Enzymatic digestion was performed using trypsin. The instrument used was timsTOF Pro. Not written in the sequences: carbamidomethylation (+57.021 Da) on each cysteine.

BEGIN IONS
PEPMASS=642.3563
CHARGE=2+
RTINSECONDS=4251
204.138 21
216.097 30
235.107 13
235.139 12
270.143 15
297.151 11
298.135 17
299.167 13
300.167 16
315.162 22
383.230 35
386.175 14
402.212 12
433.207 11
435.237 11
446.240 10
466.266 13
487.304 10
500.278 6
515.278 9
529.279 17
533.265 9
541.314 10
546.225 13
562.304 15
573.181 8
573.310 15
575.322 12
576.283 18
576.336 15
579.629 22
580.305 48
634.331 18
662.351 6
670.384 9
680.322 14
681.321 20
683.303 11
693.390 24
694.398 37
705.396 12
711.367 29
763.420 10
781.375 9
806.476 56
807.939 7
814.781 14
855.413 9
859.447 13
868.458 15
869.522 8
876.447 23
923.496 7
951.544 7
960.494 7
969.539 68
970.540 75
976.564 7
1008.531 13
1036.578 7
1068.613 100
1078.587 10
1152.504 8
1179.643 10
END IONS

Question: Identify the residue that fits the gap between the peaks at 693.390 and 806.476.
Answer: The residue matching the gap of 113.086 is leucine or isoleucine (L/I), residue mass 113.084.

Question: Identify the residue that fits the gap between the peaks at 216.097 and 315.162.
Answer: The distance between the peaks is 99.065, which fits the residue mass of valine (V), 99.068.

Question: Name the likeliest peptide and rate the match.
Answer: SQVYILNAFTK
Posterior probability: 99%

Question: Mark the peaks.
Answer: b2 = 216.097, b3-H2O = 297.151, b3-NH3 = 298.135, b3 = 315.162, LNAF internal = 446.240, y4 = 466.266, y5-H2O = 562.304, b5-H2O = 573.310, y5 = 580.305, y6 = 693.390, y7 = 806.476, y8-H2O = 951.544, y8 = 969.539, y8 isotope = 970.540, y9 = 1068.613, y10-NH3 = 1179.643

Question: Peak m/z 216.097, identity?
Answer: The annotation at m/z 216.097 is b2, which stands for the first 2 residues (SQ), charge 1+.

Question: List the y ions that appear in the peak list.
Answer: y4, y5, y6, y7, y8 and y9.

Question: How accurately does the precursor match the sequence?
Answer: Using the theoretical m/z of 642.3533, one obtains an error of +4.6 ppm.